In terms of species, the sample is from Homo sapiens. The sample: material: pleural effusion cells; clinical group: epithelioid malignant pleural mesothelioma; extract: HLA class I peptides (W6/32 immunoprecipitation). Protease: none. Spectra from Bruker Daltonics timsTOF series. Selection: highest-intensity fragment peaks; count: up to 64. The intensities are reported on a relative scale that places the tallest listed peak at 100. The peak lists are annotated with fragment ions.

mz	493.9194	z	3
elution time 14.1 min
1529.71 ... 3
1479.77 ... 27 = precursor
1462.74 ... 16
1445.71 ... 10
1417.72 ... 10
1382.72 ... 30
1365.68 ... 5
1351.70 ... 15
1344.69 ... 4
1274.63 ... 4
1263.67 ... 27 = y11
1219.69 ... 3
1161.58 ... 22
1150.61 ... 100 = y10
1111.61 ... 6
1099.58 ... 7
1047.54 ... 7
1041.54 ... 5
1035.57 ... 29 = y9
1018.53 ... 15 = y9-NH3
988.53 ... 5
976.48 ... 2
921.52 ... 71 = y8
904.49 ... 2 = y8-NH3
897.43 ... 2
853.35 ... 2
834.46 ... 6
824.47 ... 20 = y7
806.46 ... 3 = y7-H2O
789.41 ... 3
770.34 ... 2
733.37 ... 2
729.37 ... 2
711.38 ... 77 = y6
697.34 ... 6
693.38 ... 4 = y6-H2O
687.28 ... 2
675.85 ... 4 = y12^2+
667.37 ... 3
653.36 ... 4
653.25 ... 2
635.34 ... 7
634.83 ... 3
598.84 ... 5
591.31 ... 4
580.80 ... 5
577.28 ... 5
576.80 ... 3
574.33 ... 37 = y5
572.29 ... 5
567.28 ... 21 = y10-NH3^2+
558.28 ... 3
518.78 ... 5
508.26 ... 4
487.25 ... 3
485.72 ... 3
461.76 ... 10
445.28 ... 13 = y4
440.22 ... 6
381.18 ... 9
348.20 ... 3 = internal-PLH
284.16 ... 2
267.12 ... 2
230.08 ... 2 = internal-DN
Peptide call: ESIDNPLHEAAKR [secure]
Formula: C62H102N20O22; Precursor error: -7.7 ppm; Share of listed intensity explained: 63%; Source protein: Osteoclast-stimulating factor 1 (OSTF1, Q92882); Position in protein: 71-83; Residues the ladder does not order: A10-R13